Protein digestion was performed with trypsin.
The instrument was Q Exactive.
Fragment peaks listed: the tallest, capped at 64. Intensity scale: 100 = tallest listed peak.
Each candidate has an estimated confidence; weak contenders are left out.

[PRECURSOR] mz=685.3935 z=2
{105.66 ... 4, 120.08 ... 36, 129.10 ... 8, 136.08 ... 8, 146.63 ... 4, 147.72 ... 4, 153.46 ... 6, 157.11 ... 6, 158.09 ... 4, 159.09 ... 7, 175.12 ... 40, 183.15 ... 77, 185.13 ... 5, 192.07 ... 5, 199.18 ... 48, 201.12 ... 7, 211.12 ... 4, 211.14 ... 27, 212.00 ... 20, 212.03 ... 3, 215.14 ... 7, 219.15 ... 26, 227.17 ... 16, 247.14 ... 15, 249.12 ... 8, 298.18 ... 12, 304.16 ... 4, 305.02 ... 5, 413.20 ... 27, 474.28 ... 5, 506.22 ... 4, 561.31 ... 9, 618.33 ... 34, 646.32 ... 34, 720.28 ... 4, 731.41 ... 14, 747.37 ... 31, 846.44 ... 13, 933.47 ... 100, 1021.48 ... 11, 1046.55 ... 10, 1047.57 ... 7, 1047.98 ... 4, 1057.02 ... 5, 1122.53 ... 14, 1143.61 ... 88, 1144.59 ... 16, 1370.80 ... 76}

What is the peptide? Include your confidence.
LLPLSDLGSGGGKR
Confidence: high

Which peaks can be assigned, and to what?
y1-18 at 157.11, y1-17 at 158.09, y1 at 175.12, int(LP-28) at 183.15, a2 at 199.18, int(LS) at 201.12, int(LP) at 211.14, b2 at 227.17, int(PLS) at 298.18, int(PLSD) at 413.20, y5 at 474.28, y6 at 561.31, y7 at 618.33, y8 at 731.41, y9 at 846.44, y10 at 933.47, y11 at 1046.55, y12 at 1143.61

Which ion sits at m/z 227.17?
Identity of m/z 227.17: b2 - the first 2 residues (LL), charge 1+.

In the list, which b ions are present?
b2.